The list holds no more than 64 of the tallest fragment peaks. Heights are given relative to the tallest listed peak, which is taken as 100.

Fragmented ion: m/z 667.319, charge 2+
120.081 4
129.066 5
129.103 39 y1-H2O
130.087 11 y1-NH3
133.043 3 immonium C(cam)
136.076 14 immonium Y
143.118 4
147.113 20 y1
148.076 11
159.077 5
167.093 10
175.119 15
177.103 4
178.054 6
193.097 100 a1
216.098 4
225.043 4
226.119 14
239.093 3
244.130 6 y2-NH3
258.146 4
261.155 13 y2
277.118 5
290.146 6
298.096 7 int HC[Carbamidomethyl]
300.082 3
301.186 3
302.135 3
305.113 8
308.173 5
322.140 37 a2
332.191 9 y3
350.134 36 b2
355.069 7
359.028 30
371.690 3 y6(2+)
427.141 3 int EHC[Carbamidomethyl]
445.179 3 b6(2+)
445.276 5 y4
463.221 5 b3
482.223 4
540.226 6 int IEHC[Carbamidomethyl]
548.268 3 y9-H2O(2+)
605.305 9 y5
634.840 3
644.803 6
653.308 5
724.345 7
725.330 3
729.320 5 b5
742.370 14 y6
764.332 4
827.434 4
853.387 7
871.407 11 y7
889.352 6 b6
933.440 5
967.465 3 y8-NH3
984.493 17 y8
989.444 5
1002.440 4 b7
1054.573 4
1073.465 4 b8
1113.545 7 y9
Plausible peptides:
  [Carbamidomethyl]-YEIEHC[Carbamidomethyl]LANK (moderate)
  YE[Carbamidomethyl]IEHC[Carbamidomethyl]LANK (very weak)
Positional isomers that this scan does not fully resolve.
Taxon: Bos taurus | Measured neutral mass: 1332.623 Da

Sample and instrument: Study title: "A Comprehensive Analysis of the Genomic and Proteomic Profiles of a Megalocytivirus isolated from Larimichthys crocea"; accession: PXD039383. Species: Megalocytivirus sp. The protein sample was treated with trypsin for digestion. Setup: Q Exactive HF, HCD.